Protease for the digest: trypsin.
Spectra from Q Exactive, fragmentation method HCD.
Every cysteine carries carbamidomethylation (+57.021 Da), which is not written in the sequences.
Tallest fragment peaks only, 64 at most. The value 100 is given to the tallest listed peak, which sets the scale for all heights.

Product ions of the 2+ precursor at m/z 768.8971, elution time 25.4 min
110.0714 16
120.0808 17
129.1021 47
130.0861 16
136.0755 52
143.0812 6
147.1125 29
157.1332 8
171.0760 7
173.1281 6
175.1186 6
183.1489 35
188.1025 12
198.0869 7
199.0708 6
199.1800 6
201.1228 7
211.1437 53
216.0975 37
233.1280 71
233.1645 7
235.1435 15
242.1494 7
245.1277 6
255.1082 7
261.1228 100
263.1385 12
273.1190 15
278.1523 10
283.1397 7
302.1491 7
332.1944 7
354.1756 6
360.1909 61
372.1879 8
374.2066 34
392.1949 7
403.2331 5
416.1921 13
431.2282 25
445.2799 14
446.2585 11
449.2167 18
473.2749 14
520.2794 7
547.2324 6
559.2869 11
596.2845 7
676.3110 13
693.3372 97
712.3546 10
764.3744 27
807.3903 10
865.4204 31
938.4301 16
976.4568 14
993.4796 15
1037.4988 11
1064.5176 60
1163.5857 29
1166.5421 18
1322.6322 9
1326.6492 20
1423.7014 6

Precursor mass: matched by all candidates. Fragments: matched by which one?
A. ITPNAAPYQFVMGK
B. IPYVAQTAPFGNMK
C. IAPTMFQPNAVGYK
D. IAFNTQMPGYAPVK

Candidate B, IPYVAQTAPFGNMK.

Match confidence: confident
Assignments:
120.0808: immonium F
129.1021: y_1-H2O
130.0861: y_1-NH3
136.0755: immonium Y
147.1125: y_1
183.1489: a_2
211.1437: b_2
235.1435: int(YV-CO)
245.1277: int(PF)
261.1228: y_2-NH3
263.1385: int(YV)
278.1523: y_2
302.1491: int(PFG)
360.1909: int(PYV)
372.1879: int(AQTA)
374.2066: b_3
392.1949: y_3
416.1921: int(PFGN)
431.2282: int(PYVA)
445.2799: a_4
449.2167: y_4
473.2749: b_4
547.2324: int(PFGNM)
559.2869: int(PYVAQ)
596.2845: y_5
676.3110: y_6-NH3
693.3372: y_6
712.3546: y_13++
764.3744: y_7
865.4204: y_8
976.4568: y_9-NH3
993.4796: y_9
1064.5176: y_10
1163.5857: y_11
1326.6492: y_12
1423.7014: y_13